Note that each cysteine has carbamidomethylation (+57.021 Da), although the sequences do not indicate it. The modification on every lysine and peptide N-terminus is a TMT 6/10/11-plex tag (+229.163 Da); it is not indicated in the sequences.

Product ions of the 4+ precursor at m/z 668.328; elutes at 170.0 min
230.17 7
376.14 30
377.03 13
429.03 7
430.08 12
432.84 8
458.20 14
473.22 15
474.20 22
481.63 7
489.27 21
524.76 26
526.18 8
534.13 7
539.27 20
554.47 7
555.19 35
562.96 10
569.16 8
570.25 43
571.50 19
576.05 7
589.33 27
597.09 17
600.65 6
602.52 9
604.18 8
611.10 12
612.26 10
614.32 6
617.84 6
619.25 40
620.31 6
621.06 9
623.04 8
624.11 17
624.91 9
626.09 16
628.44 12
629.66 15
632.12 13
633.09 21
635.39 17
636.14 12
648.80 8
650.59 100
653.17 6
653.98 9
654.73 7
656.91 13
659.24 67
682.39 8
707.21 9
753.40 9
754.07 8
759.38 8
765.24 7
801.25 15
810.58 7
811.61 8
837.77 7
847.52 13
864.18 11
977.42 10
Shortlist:
#1 TAFDEAIAELDTLS[Phospho]EESYK - about even, 55%
#2 TAFDEAIAELDTLSEES[Phospho]YK - less likely, 20%
#3 TAFDEAIAELDTLSEESY[Phospho]K - less likely, 10%
From protein: 14-3-3 protein zeta/delta (Ywhaz, P63101)
Position in protein: 194-212
Protein's organism: Mus musculus
Neutral mass: 2669.283 Da
Assignments (first sequence): 376.14 (y1), 526.18 (y6++), 539.27 (y2), 589.33 (b9++), 626.09 (y3), 754.07 (b12++), 810.58 (b13++), 847.52 (y12++), 864.18 (b6), 977.42 (b7)

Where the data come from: Taxonomy: Mus musculus. Recorded for this sample: strain: Collaborative Cross strains (mixed in multiplex); material: liver; treatment: fasted 6 hours; extract: Fe-NTA phosphopeptide enrichment; multiplexed samples: male and female mice of 58 Collaborative Cross strains plus pooled reference. Proteins were digested with trypsin. The fragments were produced by CID. The fragment scans are low resolution (about ±0.5 m/z).